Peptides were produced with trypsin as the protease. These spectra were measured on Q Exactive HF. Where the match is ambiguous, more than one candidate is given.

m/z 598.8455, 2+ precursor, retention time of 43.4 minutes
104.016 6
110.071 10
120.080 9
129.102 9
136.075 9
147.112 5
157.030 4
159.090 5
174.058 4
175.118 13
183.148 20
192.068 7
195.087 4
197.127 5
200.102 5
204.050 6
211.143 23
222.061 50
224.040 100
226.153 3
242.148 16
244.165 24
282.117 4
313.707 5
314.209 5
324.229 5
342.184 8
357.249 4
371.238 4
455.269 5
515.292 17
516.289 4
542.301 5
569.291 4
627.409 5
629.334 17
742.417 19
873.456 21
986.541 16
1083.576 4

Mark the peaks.
175.118,y1
183.148,a2
211.143,b2
324.229,b3
342.184,int PLM
455.269,b4
515.292,y5
542.301,y10++
629.334,y6
742.417,y7
873.456,y8
986.541,y9

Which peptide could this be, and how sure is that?
LPLMINPVSGR
Probability: 99%
Also possible: none in contention

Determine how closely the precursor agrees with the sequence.
A theoretical m/z of 598.8446 puts the error at +1.4 ppm.

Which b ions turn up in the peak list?
b2, b3 and b4.

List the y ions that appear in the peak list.
y1, y5, y6, y7, y8, y9 and y10.